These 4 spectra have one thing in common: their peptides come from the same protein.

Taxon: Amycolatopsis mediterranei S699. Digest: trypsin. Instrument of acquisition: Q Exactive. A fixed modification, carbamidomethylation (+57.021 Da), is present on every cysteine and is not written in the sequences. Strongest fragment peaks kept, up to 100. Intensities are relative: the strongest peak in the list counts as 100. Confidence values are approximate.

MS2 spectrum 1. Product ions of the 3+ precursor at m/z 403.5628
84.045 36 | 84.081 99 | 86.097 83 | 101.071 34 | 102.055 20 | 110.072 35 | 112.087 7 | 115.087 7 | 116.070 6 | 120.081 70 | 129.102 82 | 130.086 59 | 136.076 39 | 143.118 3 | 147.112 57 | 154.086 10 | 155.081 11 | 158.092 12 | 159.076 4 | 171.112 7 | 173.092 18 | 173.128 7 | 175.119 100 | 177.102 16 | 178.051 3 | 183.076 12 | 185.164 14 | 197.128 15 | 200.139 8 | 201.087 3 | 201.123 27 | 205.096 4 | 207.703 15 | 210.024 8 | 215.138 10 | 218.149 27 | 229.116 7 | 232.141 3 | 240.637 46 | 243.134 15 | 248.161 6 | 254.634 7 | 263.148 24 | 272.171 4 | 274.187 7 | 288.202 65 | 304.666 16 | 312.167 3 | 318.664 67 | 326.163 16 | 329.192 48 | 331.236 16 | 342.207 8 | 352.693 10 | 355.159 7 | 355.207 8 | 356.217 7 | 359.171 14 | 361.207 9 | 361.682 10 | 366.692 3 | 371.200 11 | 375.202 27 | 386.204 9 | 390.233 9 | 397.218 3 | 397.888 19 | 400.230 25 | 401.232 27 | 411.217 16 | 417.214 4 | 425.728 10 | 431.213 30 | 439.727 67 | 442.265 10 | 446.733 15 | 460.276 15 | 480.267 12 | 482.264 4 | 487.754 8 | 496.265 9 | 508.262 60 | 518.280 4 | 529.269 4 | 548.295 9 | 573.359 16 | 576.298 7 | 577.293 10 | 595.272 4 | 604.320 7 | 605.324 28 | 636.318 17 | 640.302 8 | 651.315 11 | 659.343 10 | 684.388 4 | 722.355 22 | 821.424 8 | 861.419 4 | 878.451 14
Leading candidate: VRDHQLELAK
Confidence: near certain, 99%
Runners-up: -
Peak assignments:
ion	m/z
Imm-E-H2O	84.05
Imm-K-NH3	84.08
Imm-L/I	86.10
Imm-Q	101.07
Imm-E	102.06
Imm-H	110.07
Imm-R-NH3	112.09
b2-NH3++	120.08
y1-H2O	129.10
y1-NH3	130.09
y1	147.11
b3-H2O++	177.10
y2-H2O	200.14
y2-NH3	201.12
y2	218.15
b4++	254.63
b5++	318.66
y3	331.24
y6-H2O++	342.21
int. LEL	356.22
b6-NH3++	366.69
b3	371.20
b6++	375.20
precursor-NH3+++	397.89
b7-NH3++	431.21
b7++	439.73
y4-H2O	442.27
y4	460.28
a4	480.27
b8-NH3++	487.75
b8++	496.27
b4	508.26
y5	573.36
b5	636.32
y6-NH3	684.39
b7-NH3	861.42
b7	878.45
Probable second peptide in the scan: HRIEDAVAATK (3+, m/z 404.22): y2 248.16, y4 390.23, b5 651.32, b6 722.36, b7 821.42

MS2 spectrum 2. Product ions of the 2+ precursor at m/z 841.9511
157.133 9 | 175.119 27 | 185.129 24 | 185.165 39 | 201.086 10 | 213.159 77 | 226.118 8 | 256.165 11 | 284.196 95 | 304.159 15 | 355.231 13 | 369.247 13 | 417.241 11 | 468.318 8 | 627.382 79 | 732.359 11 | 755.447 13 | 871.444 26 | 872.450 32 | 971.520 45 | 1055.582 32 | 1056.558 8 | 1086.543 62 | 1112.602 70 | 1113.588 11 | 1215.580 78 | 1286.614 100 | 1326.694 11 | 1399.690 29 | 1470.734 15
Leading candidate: VLALAEDESQPLLER
Confidence: near certain, 99%
Runners-up: -
Peak assignments:
ion	m/z
int. LA-CO	157.13
y1	175.12
int. LA	185.13
a2	185.17
int. AE	201.09
b2	213.16
int. QP	226.12
int. ALA	256.17
b3	284.20
y2	304.16
int. LALA	369.25
y3	417.24
b5	468.32
y5	627.38
y6	755.45
y8	971.52
y9	1086.54
y10	1215.58
y11	1286.61
y12	1399.69
y13	1470.73

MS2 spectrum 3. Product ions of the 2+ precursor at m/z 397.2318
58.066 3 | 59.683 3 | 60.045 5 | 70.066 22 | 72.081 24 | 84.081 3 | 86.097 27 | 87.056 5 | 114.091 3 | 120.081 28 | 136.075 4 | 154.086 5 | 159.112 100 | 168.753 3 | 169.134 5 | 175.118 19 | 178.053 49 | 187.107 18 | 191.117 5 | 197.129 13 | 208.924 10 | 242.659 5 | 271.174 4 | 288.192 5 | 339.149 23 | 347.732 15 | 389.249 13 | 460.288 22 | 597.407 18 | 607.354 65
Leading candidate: SVFATLR
Confidence: near certain, 98%
Runners-up: -
Peak assignments:
ion	m/z
a1	60.05
Imm-V	72.08
Imm-L/I	86.10
Imm-F	120.08
a2	159.11
y1	175.12
b2	187.11
y2-NH3	271.17
y3	389.25
y4	460.29
y5	607.35

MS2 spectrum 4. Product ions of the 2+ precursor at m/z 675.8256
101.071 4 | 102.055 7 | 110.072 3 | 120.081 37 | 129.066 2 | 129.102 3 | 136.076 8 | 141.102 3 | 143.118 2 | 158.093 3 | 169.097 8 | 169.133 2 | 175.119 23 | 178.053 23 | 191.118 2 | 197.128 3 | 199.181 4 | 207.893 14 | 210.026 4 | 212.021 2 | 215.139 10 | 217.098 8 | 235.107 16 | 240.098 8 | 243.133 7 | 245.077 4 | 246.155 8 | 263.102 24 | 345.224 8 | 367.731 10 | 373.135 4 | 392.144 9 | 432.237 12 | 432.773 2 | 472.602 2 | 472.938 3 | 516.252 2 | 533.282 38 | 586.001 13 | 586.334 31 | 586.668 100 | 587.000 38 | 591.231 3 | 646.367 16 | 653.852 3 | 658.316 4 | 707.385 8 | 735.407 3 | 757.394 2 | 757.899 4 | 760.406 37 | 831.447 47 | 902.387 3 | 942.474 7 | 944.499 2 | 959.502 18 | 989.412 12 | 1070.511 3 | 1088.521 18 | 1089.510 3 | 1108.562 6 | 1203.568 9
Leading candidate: FDEQANITWAR
Confidence: near certain, 99%
Runners-up: -
Peak assignments:
ion	m/z
Imm-Q	101.07
Imm-E	102.06
Imm-F	120.08
y1-NH3	158.09
y1	175.12
int. IT-H2O	197.13
int. IT	215.14
a2	235.11
int. DE	245.08
y2	246.16
b2	263.10
int. DEQ	373.14
b3	392.14
y3	432.24
y4-NH3	516.25
y4	533.28
b5	591.23
y5	646.37
y6	760.41
y7	831.45
b8-NH3	902.39
y8-NH3	942.47
y8	959.50
y10	1203.57

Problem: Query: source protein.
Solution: Polyphosphate kinase (ppk, A0A9R0U781).

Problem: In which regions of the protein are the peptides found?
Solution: VLALAEDESQPLLER (130-144), SVFATLR (440-446), FDEQANITWAR (516-526), VRDHQLELAK (778-787).

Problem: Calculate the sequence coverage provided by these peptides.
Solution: Residue count: 43 covered of 793 total (5%).